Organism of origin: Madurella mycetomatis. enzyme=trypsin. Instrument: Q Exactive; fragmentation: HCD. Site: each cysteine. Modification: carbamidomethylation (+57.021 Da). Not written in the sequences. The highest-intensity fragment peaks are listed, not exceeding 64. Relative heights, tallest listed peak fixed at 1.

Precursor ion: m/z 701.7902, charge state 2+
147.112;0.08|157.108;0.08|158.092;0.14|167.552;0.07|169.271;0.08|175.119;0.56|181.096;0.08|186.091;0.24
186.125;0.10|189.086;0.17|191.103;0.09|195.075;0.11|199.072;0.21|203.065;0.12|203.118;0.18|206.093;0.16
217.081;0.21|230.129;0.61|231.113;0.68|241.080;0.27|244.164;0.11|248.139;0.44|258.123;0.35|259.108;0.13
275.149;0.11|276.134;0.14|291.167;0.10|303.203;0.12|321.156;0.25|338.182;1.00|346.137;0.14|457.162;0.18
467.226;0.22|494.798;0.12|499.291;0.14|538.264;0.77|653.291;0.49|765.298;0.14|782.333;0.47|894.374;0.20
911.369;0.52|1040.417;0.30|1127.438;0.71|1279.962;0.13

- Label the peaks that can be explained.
  y1-H2O = 157.108, y1-NH3 = 158.092, y1 = 175.119, internal-SE-CO = 189.086, internal-SE-H2O = 199.072, internal-SE = 217.081, a2 = 248.139, b2-H2O = 258.123, b2-NH3 = 259.108, b2 = 276.134, y2-NH3 = 321.156, y2 = 338.182, b3-NH3 = 346.137, y3 = 467.226, y4 = 538.264, y5 = 653.291, y6-NH3 = 765.298, y6 = 782.333, y7 = 911.369, y8 = 1040.417, y9 = 1127.438

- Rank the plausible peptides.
  QFSEEEDAEYR
Certainty: almost certain
Could also be: none

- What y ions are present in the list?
  y1, y2, y3, y4, y5, y6, y7, y8 and y9.